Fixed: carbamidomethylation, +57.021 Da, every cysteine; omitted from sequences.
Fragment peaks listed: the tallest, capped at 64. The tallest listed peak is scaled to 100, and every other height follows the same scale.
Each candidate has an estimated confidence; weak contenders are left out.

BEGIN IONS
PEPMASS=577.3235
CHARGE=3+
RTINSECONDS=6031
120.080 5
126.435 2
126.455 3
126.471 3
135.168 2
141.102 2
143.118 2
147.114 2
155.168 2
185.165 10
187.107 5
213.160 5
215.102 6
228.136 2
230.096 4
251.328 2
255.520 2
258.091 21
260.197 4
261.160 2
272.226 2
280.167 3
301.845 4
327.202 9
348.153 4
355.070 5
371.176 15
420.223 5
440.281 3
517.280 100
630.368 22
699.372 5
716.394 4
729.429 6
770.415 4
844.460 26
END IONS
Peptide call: VLNLFEAVDVIPCIK
Confidence: firm
Elemental formula: C80H132N18O22S | Calculated mass: 1728.9484 Da | Share of listed intensity explained: 89% | Bond coverage: 11 of 14 | Source protein: CBS domain-containing protein (SMACR_07041, A0A8S8ZXC3) | Residues: 304-318 | Species: Sordaria macrospora | Measured neutral mass: 1728.949 Da
Labelled peaks:
147.114  y1
260.197  y2
420.223  y3
517.280  y4
630.368  y5
729.429  y6
844.460  y7
213.160  b2
327.202  b3
440.281  b4
716.394  b6
699.372  b6-NH3
770.415  b7-NH3
185.165  a2
187.107  internal-VD-CO
215.102  internal-VD
228.136  internal-LN
230.096  internal-PC-CO
258.091  internal-PC
261.160  internal-LF
348.153  internal-FEA
371.176  internal-IPC
120.080  F immonium

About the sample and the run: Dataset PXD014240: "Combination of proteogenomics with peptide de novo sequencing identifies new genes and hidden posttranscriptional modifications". Origin (species): Sordaria macrospora. Sample details: strain: R19027 (wild type); genotype: wild type; genome: PRJNA391581; material: mycelium; time: 7 days; medium: BMM liquid medium; method: trypsin digestion, pH 8. Cleavage enzyme: trypsin.